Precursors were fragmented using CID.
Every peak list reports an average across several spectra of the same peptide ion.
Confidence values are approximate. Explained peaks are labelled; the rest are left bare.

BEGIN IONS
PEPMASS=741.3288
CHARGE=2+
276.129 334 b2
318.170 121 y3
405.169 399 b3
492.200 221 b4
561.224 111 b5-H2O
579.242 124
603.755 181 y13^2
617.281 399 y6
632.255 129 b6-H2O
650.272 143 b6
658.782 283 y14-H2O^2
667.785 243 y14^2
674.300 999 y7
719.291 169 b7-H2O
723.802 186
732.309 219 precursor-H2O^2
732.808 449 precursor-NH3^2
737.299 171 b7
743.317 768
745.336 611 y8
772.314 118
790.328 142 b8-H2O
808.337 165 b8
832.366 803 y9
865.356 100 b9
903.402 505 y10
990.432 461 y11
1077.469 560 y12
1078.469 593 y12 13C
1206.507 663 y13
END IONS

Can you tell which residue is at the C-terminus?
K, lysine.

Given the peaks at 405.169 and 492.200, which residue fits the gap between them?
That is a gap of 87.031, so it matches serine (S) (residue mass 87.032).

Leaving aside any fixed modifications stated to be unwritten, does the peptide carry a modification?
No, nothing to report.

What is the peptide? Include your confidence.
FQESSASAGPSDGNK [0.99]

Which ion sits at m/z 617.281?
Ion: y6. m/z: 617.281. Corresponds to the last 6 residues (PSDGNK), charge 1+.

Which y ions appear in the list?
y3, y6, y7, y8, y9, y10, y11, y12, y13 and y14.